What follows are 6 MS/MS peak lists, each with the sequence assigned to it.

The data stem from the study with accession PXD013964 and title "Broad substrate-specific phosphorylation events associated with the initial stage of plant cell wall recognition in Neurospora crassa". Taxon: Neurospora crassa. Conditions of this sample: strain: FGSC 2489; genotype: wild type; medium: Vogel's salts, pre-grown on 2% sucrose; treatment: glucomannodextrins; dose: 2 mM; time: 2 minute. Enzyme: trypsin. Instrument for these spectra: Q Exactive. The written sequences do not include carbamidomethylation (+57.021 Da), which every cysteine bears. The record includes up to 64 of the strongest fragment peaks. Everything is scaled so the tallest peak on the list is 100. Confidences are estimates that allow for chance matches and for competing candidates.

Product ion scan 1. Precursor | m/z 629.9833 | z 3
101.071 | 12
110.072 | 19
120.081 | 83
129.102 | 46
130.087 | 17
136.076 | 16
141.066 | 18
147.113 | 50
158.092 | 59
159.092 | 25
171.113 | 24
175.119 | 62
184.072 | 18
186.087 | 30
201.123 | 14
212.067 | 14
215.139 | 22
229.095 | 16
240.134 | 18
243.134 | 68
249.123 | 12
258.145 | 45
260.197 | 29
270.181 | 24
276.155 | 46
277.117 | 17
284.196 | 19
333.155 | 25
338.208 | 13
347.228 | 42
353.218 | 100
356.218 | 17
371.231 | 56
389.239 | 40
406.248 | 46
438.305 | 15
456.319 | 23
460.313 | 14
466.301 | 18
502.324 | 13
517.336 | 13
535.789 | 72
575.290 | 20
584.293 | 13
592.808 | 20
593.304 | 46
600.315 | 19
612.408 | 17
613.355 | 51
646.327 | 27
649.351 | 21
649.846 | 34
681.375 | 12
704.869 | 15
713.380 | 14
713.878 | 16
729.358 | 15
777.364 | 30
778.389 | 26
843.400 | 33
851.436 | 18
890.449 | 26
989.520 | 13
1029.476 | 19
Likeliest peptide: NAFEQLN(deam)GSDLNGRPVR
Certainty: fairly confident
Other contenders: NAFEQLNGSDLNGRPVR isolated at M+1 [doubtful]
Deamidation and a 13C precursor both add about 1 Da.
Assigned peaks (top candidate):
101.071 | 12 "Imm-Q"
110.072 | 19 "none"
120.081 | 83 "Imm-F"
129.102 | 46 "none"
130.087 | 17 "none"
136.076 | 16 "none"
141.066 | 18 "none"
147.113 | 50 "none"
158.092 | 59 "a2"
159.092 | 25 "none"
171.113 | 24 "none"
175.119 | 62 "y1"
184.072 | 18 "none"
186.087 | 30 "b2"
201.123 | 14 "none"
212.067 | 14 "none"
215.139 | 22 "none"
229.095 | 16 "none"
240.134 | 18 "none"
243.134 | 68 "none"
249.123 | 12 "none"
258.145 | 45 "none"
260.197 | 29 "none"
270.181 | 24 "none"
276.155 | 46 "none"
277.117 | 17 "none"
284.196 | 19 "none"
333.155 | 25 "b3"
338.208 | 13 "none"
347.228 | 42 "none"
353.218 | 100 "none"
356.218 | 17 "none"
371.231 | 56 "none"
389.239 | 40 "none"
406.248 | 46 "y7^2+"
438.305 | 15 "none"
456.319 | 23 "none"
460.313 | 14 "none"
466.301 | 18 "none"
502.324 | 13 "none"
517.336 | 13 "none"
535.789 | 72 "y10^2+"
575.290 | 20 "none"
584.293 | 13 "y11-H2O^2+"
592.808 | 20 "none"
593.304 | 46 "y11^2+"
600.315 | 19 "none"
612.408 | 17 "none"
613.355 | 51 "none"
646.327 | 27 "none"
649.351 | 21 "none"
649.846 | 34 "y12^2+"
681.375 | 12 "y6-NH3"
704.869 | 15 "y13-H2O^2+"
713.380 | 14 "none"
713.878 | 16 "y13^2+"
729.358 | 15 "none"
777.364 | 30 "none"
778.389 | 26 "y14^2+"
843.400 | 33 "none"
851.436 | 18 "none"
890.449 | 26 "none"
989.520 | 13 "none"
1029.476 | 19 "none"

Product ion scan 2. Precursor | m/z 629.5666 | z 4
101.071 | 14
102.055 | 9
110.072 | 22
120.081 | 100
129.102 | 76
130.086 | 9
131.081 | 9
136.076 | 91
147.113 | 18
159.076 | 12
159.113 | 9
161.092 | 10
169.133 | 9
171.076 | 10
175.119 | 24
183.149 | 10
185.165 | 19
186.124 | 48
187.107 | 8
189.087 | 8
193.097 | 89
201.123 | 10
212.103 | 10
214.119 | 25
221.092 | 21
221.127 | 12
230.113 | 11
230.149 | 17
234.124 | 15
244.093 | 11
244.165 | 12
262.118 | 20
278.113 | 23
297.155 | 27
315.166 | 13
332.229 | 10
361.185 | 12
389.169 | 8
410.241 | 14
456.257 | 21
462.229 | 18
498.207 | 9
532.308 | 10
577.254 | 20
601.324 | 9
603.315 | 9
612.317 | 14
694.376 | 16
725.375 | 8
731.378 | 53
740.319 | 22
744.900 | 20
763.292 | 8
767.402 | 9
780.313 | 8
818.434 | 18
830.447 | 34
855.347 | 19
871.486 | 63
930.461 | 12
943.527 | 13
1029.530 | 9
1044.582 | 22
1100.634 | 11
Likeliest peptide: GYGATSNEVFTSAETKPLEAEGKK isolated at M+1
Certainty: fairly confident
Assigned peaks:
101.071 | 14 "none"
102.055 | 9 "Imm-E"
110.072 | 22 "none"
120.081 | 100 "Imm-F"
129.102 | 76 "y1-H2O"
130.086 | 9 "y1-NH3"
131.081 | 9 "none"
136.076 | 91 "Imm-Y"
147.113 | 18 "y1"
159.076 | 12 "none"
159.113 | 9 "none"
161.092 | 10 "none"
169.133 | 9 "none"
171.076 | 10 "none"
175.119 | 24 "none"
183.149 | 10 "none"
185.165 | 19 "none"
186.124 | 48 "none"
187.107 | 8 "none"
189.087 | 8 "none"
193.097 | 89 "a2"
201.123 | 10 "none"
212.103 | 10 "internal GAT-H2O"
214.119 | 25 "none"
221.092 | 21 "b2"
221.127 | 12 "none"
230.113 | 11 "internal GAT"
230.149 | 17 "none"
234.124 | 15 "none"
244.093 | 11 "none"
244.165 | 12 "none"
262.118 | 20 "none"
278.113 | 23 "b3"
297.155 | 27 "internal EGK-H2O"
315.166 | 13 "internal EGK"
332.229 | 10 "y3"
361.185 | 12 "none"
389.169 | 8 "internal TSAE"
410.241 | 14 "none"
456.257 | 21 "none"
462.229 | 18 "none"
498.207 | 9 "none"
532.308 | 10 "y5"
577.254 | 20 "none"
601.324 | 9 "none"
603.315 | 9 "none"
612.317 | 14 "none"
694.376 | 16 "y13^2+"
725.375 | 8 "none"
731.378 | 53 "none"
740.319 | 22 "none"
744.900 | 20 "y14^2+"
763.292 | 8 "b8-NH3"
767.402 | 9 "none"
780.313 | 8 "b8"
818.434 | 18 "y15^2+"
830.447 | 34 "none"
855.347 | 19 "none"
871.486 | 63 "y8"
930.461 | 12 "none"
943.527 | 13 "none"
1029.530 | 9 "none"
1044.582 | 22 "none"
1100.634 | 11 "y10"

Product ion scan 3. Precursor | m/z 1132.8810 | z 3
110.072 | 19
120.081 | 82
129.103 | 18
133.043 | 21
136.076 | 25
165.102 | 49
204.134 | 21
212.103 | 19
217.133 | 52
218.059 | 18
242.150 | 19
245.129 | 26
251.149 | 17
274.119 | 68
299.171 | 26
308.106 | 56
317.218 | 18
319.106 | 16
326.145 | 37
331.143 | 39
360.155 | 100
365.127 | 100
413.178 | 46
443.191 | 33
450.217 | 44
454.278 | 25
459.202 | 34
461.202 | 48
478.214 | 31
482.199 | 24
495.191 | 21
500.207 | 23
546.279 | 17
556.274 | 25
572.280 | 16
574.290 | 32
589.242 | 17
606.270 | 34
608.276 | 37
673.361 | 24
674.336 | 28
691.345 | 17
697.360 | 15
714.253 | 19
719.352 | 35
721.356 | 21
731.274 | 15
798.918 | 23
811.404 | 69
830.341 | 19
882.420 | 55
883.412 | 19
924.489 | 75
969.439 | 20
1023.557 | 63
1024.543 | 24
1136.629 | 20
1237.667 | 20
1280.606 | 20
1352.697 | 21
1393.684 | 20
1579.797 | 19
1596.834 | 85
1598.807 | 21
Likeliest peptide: FCGLQLYSPNNSCSAVPFDTLVINQDHIGK isolated at M+2
Certainty: fairly confident
Other contenders: FCGLQLYSPNN(deam)SCSAVPFDTLVINQDHIGK isolated at M+1 [doubtful]; FCGLQLYSPN(deam)NSCSAVPFDTLVINQDHIGK isolated at M+1 [doubtful]
Deamidation and a 13C precursor both add about 1 Da.
Assigned peaks (top candidate):
110.072 | 19 "Imm-H"
120.081 | 82 "Imm-F"
129.103 | 18 "y1-H2O"
133.043 | 21 "Imm-C(cam)"
136.076 | 25 "Imm-Y"
165.102 | 49 "none"
204.134 | 21 "y2"
212.103 | 19 "internal PN"
217.133 | 52 "internal PF-CO"
218.059 | 18 "internal CG"
242.150 | 19 "internal LQ"
245.129 | 26 "internal PF"
251.149 | 17 "internal HI"
274.119 | 68 "none"
299.171 | 26 "internal GLQ"
308.106 | 56 "b2"
317.218 | 18 "y3"
319.106 | 16 "internal CSA"
326.145 | 37 "internal PNN"
331.143 | 39 "internal CGL"
360.155 | 100 "internal PFD"
365.127 | 100 "b3"
413.178 | 46 "internal SPNN"
443.191 | 33 "none"
450.217 | 44 "a4"
454.278 | 25 "y4"
459.202 | 34 "internal CGLQ"
461.202 | 48 "internal PFDT"
478.214 | 31 "b4"
482.199 | 24 "none"
495.191 | 21 "internal NQDH"
500.207 | 23 "none"
546.279 | 17 "none"
556.274 | 25 "none"
572.280 | 16 "none"
574.290 | 32 "internal PFDTL"
589.242 | 17 "b5-NH3"
606.270 | 34 "b5"
608.276 | 37 "none"
673.361 | 24 "none"
674.336 | 28 "none"
691.345 | 17 "none"
697.360 | 15 "y6"
714.253 | 19 "none"
719.352 | 35 "b6"
721.356 | 21 "none"
731.274 | 15 "none"
798.918 | 23 "y14^2+"
811.404 | 69 "y7"
830.341 | 19 "none"
882.420 | 55 "b7"
883.412 | 19 "none"
924.489 | 75 "y8"
969.439 | 20 "b8"
1023.557 | 63 "y9"
1024.543 | 24 "none"
1136.629 | 20 "y10"
1237.667 | 20 "none"
1280.606 | 20 "none"
1352.697 | 21 "none"
1393.684 | 20 "none"
1579.797 | 19 "y14-NH3"
1596.834 | 85 "y14"
1598.807 | 21 "none"

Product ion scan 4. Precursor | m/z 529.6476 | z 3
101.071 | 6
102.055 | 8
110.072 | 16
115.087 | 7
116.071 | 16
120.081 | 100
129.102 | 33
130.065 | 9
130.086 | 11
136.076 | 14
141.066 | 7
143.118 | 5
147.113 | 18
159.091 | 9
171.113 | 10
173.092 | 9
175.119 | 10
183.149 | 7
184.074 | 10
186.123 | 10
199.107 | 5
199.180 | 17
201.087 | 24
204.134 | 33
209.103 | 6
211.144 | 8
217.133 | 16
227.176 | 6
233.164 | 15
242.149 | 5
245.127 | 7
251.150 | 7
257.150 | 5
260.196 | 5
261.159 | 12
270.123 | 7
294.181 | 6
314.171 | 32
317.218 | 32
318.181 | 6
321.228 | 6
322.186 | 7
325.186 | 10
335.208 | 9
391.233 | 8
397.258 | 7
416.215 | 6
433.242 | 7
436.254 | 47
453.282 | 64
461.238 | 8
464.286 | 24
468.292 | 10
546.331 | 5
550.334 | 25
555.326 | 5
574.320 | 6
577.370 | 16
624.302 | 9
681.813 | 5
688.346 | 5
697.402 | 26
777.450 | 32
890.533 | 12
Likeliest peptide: KPLNPFLGE(me)LFLGK
Certainty: fairly confident
Assigned peaks:
101.071 | 6 "none"
102.055 | 8 "none"
110.072 | 16 "none"
115.087 | 7 "none"
116.071 | 16 "none"
120.081 | 100 "Imm-F"
129.102 | 33 "y1-H2O"
130.065 | 9 "none"
130.086 | 11 "y1-NH3"
136.076 | 14 "none"
141.066 | 7 "none"
143.118 | 5 "internal LG-CO"
147.113 | 18 "y1"
159.091 | 9 "none"
171.113 | 10 "internal LG"
173.092 | 9 "internal GE(me)-CO"
175.119 | 10 "none"
183.149 | 7 "internal PL-CO"
184.074 | 10 "none"
186.123 | 10 "y2-H2O"
199.107 | 5 "none"
199.180 | 17 "none"
201.087 | 24 "internal GE(me)"
204.134 | 33 "y2"
209.103 | 6 "none"
211.144 | 8 "internal PL"
217.133 | 16 "internal PF-CO"
227.176 | 6 "none"
233.164 | 15 "internal FL-CO"
242.149 | 5 "none"
245.127 | 7 "internal PF"
251.150 | 7 "none"
257.150 | 5 "internal E(me)L"
260.196 | 5 "none"
261.159 | 12 "internal FL"
270.123 | 7 "none"
294.181 | 6 "none"
314.171 | 32 "internal LGE(me)"
317.218 | 32 "y3"
318.181 | 6 "internal FLG"
321.228 | 6 "b3-H2O"
322.186 | 7 "none"
325.186 | 10 "internal PLN"
335.208 | 9 "none"
391.233 | 8 "none"
397.258 | 7 "none"
416.215 | 6 "none"
433.242 | 7 "none"
436.254 | 47 "b4-NH3"
453.282 | 64 "b4"
461.238 | 8 "internal FLGE(me)"
464.286 | 24 "y4"
468.292 | 10 "none"
546.331 | 5 "none"
550.334 | 25 "b5"
555.326 | 5 "none"
574.320 | 6 "none"
577.370 | 16 "y5"
624.302 | 9 "none"
681.813 | 5 "none"
688.346 | 5 "none"
697.402 | 26 "b6"
777.450 | 32 "y7"
890.533 | 12 "y8"

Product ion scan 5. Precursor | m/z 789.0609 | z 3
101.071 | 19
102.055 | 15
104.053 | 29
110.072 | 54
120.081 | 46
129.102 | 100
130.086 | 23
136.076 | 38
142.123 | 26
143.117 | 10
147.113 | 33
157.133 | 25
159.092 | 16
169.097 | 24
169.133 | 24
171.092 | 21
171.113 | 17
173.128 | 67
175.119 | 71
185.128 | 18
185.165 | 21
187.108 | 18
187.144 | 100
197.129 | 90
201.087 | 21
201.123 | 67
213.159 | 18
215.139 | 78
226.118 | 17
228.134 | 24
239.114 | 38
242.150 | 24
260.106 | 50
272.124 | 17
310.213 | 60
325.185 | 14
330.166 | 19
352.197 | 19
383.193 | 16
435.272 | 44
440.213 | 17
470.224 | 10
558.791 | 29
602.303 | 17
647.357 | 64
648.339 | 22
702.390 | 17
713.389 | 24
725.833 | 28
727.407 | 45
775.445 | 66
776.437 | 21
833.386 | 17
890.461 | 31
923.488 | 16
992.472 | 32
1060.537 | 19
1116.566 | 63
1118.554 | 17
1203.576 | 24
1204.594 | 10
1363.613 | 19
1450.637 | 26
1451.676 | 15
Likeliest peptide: ITLANGETLSCSPEDKPDLFR isolated at M+2
Certainty: fairly confident
Other contenders: ITLAN(deam)GETLSCSPEDKPDLFR isolated at M+1 [doubtful]
Deamidation and a 13C precursor both add about 1 Da.
Assigned peaks (top candidate):
101.071 | 19 "none"
102.055 | 15 "Imm-E"
104.053 | 29 "none"
110.072 | 54 "none"
120.081 | 46 "Imm-F"
129.102 | 100 "none"
130.086 | 23 "none"
136.076 | 38 "none"
142.123 | 26 "none"
143.117 | 10 "none"
147.113 | 33 "none"
157.133 | 25 "internal LA-CO"
159.092 | 16 "none"
169.097 | 24 "none"
169.133 | 24 "none"
171.092 | 21 "none"
171.113 | 17 "none"
173.128 | 67 "internal LS-CO"
175.119 | 71 "y1"
185.128 | 18 "internal LA"
185.165 | 21 "none"
187.108 | 18 "none"
187.144 | 100 "a2"
197.129 | 90 "b2-H2O"
201.087 | 21 "none"
201.123 | 67 "internal LS"
213.159 | 18 "none"
215.139 | 78 "b2"
226.118 | 17 "none"
228.134 | 24 "none"
239.114 | 38 "none"
242.150 | 24 "none"
260.106 | 50 "none"
272.124 | 17 "none"
310.213 | 60 "b3-H2O"
325.185 | 14 "none"
330.166 | 19 "none"
352.197 | 19 "none"
383.193 | 16 "none"
435.272 | 44 "y3"
440.213 | 17 "none"
470.224 | 10 "internal PEDK"
558.791 | 29 "y9^2+"
602.303 | 17 "y10^2+"
647.357 | 64 "y5"
648.339 | 22 "none"
702.390 | 17 "none"
713.389 | 24 "none"
725.833 | 28 "y12^2+"
727.407 | 45 "none"
775.445 | 66 "y6"
776.437 | 21 "none"
833.386 | 17 "none"
890.461 | 31 "y7"
923.488 | 16 "none"
992.472 | 32 "none"
1060.537 | 19 "none"
1116.566 | 63 "y9"
1118.554 | 17 "none"
1203.576 | 24 "none"
1204.594 | 10 "none"
1363.613 | 19 "y11"
1450.637 | 26 "none"
1451.676 | 15 "none"

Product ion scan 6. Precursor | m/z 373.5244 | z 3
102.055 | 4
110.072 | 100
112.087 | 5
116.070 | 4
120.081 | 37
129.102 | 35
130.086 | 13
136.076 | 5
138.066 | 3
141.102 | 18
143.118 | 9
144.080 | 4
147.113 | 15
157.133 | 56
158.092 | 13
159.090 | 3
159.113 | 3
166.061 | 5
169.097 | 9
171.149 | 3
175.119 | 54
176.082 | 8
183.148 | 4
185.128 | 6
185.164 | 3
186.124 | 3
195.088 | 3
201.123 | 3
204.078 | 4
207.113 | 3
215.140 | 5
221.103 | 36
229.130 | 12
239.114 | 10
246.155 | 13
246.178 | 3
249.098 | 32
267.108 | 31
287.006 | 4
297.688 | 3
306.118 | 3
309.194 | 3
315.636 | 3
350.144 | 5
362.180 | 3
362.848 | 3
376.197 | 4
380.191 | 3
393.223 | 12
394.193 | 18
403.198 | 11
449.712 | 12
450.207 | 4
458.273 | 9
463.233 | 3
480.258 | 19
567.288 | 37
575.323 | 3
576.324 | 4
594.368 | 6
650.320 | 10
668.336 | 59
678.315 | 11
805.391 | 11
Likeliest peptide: ALEHTSSFAR
Certainty: confident
Assigned peaks:
102.055 | 4 "Imm-E"
110.072 | 100 "Imm-H"
112.087 | 5 "Imm-R-NH3"
116.070 | 4 "none"
120.081 | 37 "Imm-F"
129.102 | 35 "none"
130.086 | 13 "none"
136.076 | 5 "none"
138.066 | 3 "none"
141.102 | 18 "none"
143.118 | 9 "none"
144.080 | 4 "none"
147.113 | 15 "none"
157.133 | 56 "a2"
158.092 | 13 "y1-NH3"
159.090 | 3 "none"
159.113 | 3 "none"
166.061 | 5 "none"
169.097 | 9 "none"
171.149 | 3 "none"
175.119 | 54 "y1"
176.082 | 8 "none"
183.148 | 4 "none"
185.128 | 6 "b2"
185.164 | 3 "none"
186.124 | 3 "none"
195.088 | 3 "none"
201.123 | 3 "none"
204.078 | 4 "none"
207.113 | 3 "none"
215.140 | 5 "none"
221.103 | 36 "internal HT-H2O"
229.130 | 12 "y2-NH3"
239.114 | 10 "internal HT"
246.155 | 13 "y2"
246.178 | 3 "none"
249.098 | 32 "internal EH-H2O"
267.108 | 31 "internal EH"
287.006 | 4 "none"
297.688 | 3 "none"
306.118 | 3 "none"
309.194 | 3 "none"
315.636 | 3 "none"
350.144 | 5 "none"
362.180 | 3 "internal LEH-H2O"
362.848 | 3 "none"
376.197 | 4 "y3-NH3"
380.191 | 3 "internal LEH"
393.223 | 12 "y3"
394.193 | 18 "y7-H2O^2+"
403.198 | 11 "y7^2+"
449.712 | 12 "none"
450.207 | 4 "none"
458.273 | 9 "none"
463.233 | 3 "y4-NH3"
480.258 | 19 "y4"
567.288 | 37 "y5"
575.323 | 3 "none"
576.324 | 4 "none"
594.368 | 6 "none"
650.320 | 10 "y6-H2O"
668.336 | 59 "y6"
678.315 | 11 "none"
805.391 | 11 "y7"